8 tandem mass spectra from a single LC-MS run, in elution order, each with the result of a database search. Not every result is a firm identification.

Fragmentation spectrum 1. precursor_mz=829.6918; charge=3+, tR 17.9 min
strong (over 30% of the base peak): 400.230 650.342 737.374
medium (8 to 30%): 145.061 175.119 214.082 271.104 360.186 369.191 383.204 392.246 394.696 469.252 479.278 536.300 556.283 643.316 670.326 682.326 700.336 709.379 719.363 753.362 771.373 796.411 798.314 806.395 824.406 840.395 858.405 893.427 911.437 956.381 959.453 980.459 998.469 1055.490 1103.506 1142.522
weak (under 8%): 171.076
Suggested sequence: [TMTpro]-SSGNSSSSGSGSGSTSAGSSS[Phospho]PGAR
P(correct): 98%
Other candidates: n/a
Monoisotopic mass: 2486.0479 Da | Explained intensity: 83% | Bond coverage: 14 of 24 | Neutral mass: 2486.054 Da
Fragment ions: 145.06 int(SG) | 175.12 y1 | 383.20 y4-NH3 | 392.25 b1 | 400.23 y4 | 469.25 y5-H3PO4 | 479.28 b2 | 536.30 b3 | 556.28 y6-H3PO4 | 643.32 y7-H3PO4 | 650.34 b4 | 700.34 y8-H3PO4 | 709.38 a5 | 719.36 b5-H2O | 737.37 b5 | 771.37 y9-H3PO4 | 796.41 a6 | 798.31 y8 | 806.40 b6-H2O | 824.41 b6 | 858.41 y10-H3PO4 | 893.43 b7-H2O | 911.44 b7 | 956.38 y10 | 959.45 y11-H3PO4 | 980.46 b8-H2O | 998.47 b8 | 1055.49 b9 | 1103.51 y13-H3PO4 | 1142.52 b10

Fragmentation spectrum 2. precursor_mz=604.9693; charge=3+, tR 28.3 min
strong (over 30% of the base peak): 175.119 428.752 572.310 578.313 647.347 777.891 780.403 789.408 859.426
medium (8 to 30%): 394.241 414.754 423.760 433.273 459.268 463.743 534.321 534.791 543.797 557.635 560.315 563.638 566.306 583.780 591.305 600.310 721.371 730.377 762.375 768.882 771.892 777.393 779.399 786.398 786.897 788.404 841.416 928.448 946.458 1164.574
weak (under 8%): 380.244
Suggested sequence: [TMTpro]-QTPRS[Phospho]PDSTANVR
P(correct): 99%
Other candidates: n/a
Monoisotopic mass: 1811.8852 Da | Explained intensity: 64% | Bond coverage: 9 of 12 | Neutral mass: 1811.886 Da
Fragment ions: 175.12 y1 | 394.24 b4(2+) | 428.75 b5-H3PO4(2+) | 433.27 b1 | 459.27 y4 | 534.32 b2 | 534.79 b7-H3PO4(2+) | 560.32 y5 | 572.31 p-H3PO4(3+) | 578.31 b8-H3PO4(2+) | 583.78 b7(2+) | 591.31 y11-H3PO4(2+) | 647.35 y6 | 721.37 b11-H3PO4(2+) | 762.38 y7 | 841.42 y8-H2O | 859.43 y8 | 928.45 y9-H3PO4

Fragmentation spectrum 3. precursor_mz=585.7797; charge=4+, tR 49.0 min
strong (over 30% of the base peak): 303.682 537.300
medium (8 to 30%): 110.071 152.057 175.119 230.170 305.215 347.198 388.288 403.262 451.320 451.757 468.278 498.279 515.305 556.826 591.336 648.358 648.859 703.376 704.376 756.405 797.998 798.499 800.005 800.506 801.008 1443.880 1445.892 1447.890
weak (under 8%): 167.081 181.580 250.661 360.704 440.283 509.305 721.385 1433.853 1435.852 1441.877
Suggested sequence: [TMTpro]-YS[Phospho]PSQNS[Phospho]PIHHIPSRR
P(correct): 90%
Other candidates: [TMTpro]-YSPS[Phospho]QNS[Phospho]PIHHIPSRR (5%)
Positional isomers that this scan does not fully resolve.
Monoisotopic mass: 2339.0898 Da | Explained intensity: 40% | Bond coverage: 5 of 15 | Neutral mass: 2339.090 Da
Fragment ions under the best match: 110.07 imm(H) | 175.12 y1 | 305.22 tag ion | 440.28 a1 | 451.76 y7(2+) | 468.28 b1 | 498.28 y4-NH3 | 515.31 y4 | 537.30 b2-H3PO4 | 556.83 y9(2+) | 591.34 y10-H3PO4(2+) | 648.36 y11-H3PO4(2+) | 648.86 y11-H3PO4(2+) isotope | 721.39 b4-H3PO4

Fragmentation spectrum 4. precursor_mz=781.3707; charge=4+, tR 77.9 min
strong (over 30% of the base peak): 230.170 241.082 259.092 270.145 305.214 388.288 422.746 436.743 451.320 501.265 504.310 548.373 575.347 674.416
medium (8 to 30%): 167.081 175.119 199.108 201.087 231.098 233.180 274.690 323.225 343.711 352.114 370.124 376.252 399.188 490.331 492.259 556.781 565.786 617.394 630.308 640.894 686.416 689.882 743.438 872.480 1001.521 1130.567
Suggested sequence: [TMTpro]-AQAVS[Phospho]EEEEEEEGK[TMTpro]SSS[Phospho]PK[TMTpro]
P(correct): 90%
Other candidates: n/a
Monoisotopic mass: 3121.4563 Da | Explained intensity: 56% | Bond coverage: 7 of 18 | Neutral mass: 3121.454 Da
Fragment ions: 231.10 int(EE-CO) | 241.08 int(EE-H2O) | 259.09 int(EE) | 274.69 y2(2+) | 305.21 tag ion | 376.25 b1 | 451.32 y1 | 490.33 int(GK[TMTpro]) | 504.31 b2 | 548.37 y2 | 575.35 b3 | 617.39 y3-H3PO4 | 640.89 y7-H3PO4(2+) | 674.42 b4 | 689.88 y7(2+) | 743.44 b5-H3PO4 | 872.48 b6-H3PO4 | 1001.52 b7-H3PO4 | 1130.57 b8-H3PO4

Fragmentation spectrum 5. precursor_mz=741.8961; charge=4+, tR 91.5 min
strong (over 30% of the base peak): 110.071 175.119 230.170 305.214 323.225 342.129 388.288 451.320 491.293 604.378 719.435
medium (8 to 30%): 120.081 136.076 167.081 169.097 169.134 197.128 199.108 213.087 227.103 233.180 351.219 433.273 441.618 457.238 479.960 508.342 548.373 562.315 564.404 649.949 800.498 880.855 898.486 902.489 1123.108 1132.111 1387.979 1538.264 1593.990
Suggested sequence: [TMTpro]-WLPVQES[Phospho]STDDK[TMTpro]K[TMTpro]PGER
P(correct): 40%
Other candidates: [TMTpro]-WLPVQESS[Phospho]TDDK[TMTpro]K[TMTpro]PGER (35%); [TMTpro]-WLPVQESST[Phospho]DDK[TMTpro]K[TMTpro]PGER (15%)
Positional isomers that this scan does not fully resolve.
Neutral mass: 2963.555 Da
Fragment ions under the best match: 175.12 y1 | 305.21 tag ion | 441.62 y6(3+) | 479.96 y7(3+) | 491.29 b1 | 604.38 b2 | 719.44 y7(2+) | 800.50 b4 | 1132.11 y15-H3PO4(2+)

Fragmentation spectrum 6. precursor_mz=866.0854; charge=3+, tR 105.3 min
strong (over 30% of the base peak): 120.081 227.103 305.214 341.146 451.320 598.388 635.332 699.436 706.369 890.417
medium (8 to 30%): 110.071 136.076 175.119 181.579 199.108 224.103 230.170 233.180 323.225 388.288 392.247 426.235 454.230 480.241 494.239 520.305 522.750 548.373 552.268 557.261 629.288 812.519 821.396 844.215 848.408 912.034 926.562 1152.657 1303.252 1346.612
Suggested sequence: [TMTpro]-SQDADS[Phospho]PGSSGAPENLTFK[TMTpro]
P(correct): 99%
Other candidates: n/a
Monoisotopic mass: 2595.2351 Da | Explained intensity: 72% | Bond coverage: 11 of 18 | Neutral mass: 2595.234 Da
Fragment ions: 120.08 imm(F) | 199.11 int(PE-CO) | 227.10 int(PE) | 305.21 tag ion | 341.15 int(PEN) | 392.25 b1 | 451.32 y1 | 454.23 int(PENL) | 520.31 b2 | 598.39 y2 | 635.33 b3 | 699.44 y3 | 706.37 b4 | 812.52 y4 | 821.40 b5 | 890.42 b6-H3PO4 | 926.56 y5 | 1152.66 y7 | 1346.61 b12-H3PO4

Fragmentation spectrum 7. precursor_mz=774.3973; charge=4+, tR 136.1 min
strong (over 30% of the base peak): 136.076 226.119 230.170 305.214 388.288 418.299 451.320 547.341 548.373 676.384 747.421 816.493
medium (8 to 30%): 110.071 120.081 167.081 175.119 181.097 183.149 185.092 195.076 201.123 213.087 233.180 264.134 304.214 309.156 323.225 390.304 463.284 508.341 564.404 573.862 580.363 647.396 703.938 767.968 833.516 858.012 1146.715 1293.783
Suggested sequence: [TMTpro]-IEEAM[Oxidation]DGSET[Phospho]PQLFTVLPEK[TMTpro]R
P(correct): 95%
Other candidates: [TMTpro]-IEEAM[Oxidation]DGS[Phospho]ETPQLFTVLPEK[TMTpro]R (5%)
Positional isomers that this scan does not fully resolve.
Monoisotopic mass: 3093.5591 Da | Explained intensity: 51% | Bond coverage: 12 of 20 | Neutral mass: 3093.560 Da
Fragment ions under the best match: 120.08 imm(F) | 175.12 y1 | 201.12 int(TV) | 226.12 int(PQ) | 304.21 y2(2+) | 305.21 tag ion | 390.30 a1 | 418.30 b1 | 547.34 b2 | 573.86 y7(2+) | 647.40 y8(2+) | 676.38 b3 | 703.94 y9(2+) | 747.42 b4 | 767.97 y10(2+) | 816.49 y11(2+) | 833.52 y4 | 858.01 y12-H3PO4(2+) | 1146.72 y7 | 1293.78 y8

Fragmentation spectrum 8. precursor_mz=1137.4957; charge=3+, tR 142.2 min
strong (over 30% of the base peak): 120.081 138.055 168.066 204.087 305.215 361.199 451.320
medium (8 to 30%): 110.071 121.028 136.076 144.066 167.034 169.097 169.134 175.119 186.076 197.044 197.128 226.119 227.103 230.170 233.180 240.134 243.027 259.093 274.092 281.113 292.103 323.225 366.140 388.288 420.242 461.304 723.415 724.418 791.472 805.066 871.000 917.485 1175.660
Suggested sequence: [TMTpro]-DEK[TMTpro]K[TMTpro]EES[Phospho]EES[Phospho]DDDM[Oxidation]GFGLFD
P(correct): 60%
Other candidates: n/a
Neutral mass: 3409.465 Da
Fragment ions: 120.08 imm(F) | 281.11 y2 | 305.22 tag ion | 420.24 b1 | 871.00 b7-H3PO4(2+)

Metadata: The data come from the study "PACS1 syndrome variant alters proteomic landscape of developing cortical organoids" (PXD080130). Sample source (organism): Homo sapiens. Experimental condition: material: cortical organoids. Enzyme used for proteolysis: trypsin. The instrument was Orbitrap Fusion Lumos, and the fragmentation method was HCD.